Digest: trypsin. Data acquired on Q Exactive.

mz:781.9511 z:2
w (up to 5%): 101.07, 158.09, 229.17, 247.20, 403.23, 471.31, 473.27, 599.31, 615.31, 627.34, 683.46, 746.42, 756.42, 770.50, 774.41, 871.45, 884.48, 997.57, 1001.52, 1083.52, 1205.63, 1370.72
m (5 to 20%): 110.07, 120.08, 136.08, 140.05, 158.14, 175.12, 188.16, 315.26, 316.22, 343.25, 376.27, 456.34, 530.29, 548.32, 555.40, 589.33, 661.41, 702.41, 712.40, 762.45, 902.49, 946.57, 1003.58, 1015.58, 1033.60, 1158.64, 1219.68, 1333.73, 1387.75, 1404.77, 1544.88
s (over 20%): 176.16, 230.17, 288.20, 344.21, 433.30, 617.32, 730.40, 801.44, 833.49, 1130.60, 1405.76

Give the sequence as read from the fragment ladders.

A neutral mass of 1561.888 Da follows from the precursor at m/z 781.9511 with charge 2+.

y ladder from the C-terminus, baseline water + proton = 19.018:
y1 376.27: +357.25 = K(+229.16)
y2 433.30: +57.03 = G
y3 548.32: +115.02 = D
y4 661.41: +113.09 = L/I
y5 762.45: +101.04 = T
y6 833.49: +71.04 = A
y7 946.57: +113.08 = L/I
y8 1033.60: +87.03 = S
y9 1219.68: +186.08 = W
Final y -> MH+: 343.21 = N with the terminal +229.16

b series from the N-terminal end, starting value H+ (1.007):
b1 344.21: +343.20 = N with the terminal +229.16
b2 530.29: +186.08 = W
b3 617.32: +87.03 = S
b4 730.40: +113.08 = L/I
b5 801.44: +71.04 = A
b6 902.49: +101.05 = T
b7 1015.58: +113.09 = L/I
b8 1130.60: +115.02 = D
Gap from the last b ion to MH+ - H2O: 414.28 = a gap that could be G + K(+229.16)

Answer: the peptide is (+229.16)-NWSIATLDGK(+229.16), with calculated mass 1561.887 Da. The mass differences alone cannot distinguish L from I.

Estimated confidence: 99%
Fragment annotation: whole tag (230.17); y2 (433.30); b1 (344.21); b3 (617.32); b8 (1130.60); y6 (833.49); b4 (730.40); b5 (801.44); y5 (762.45); b2 (530.29); y8 (1033.60); y1 (376.27); y3 (548.32); b6 (902.49); y4 (661.41); y7 (946.57); y9 (1219.68); a1 (316.22); a4 (702.41); b4-H2O (712.40); b7 (1015.58); a3 (589.33); b3-H2O (599.31); b7-H2O (997.57); b6-H2O (884.48)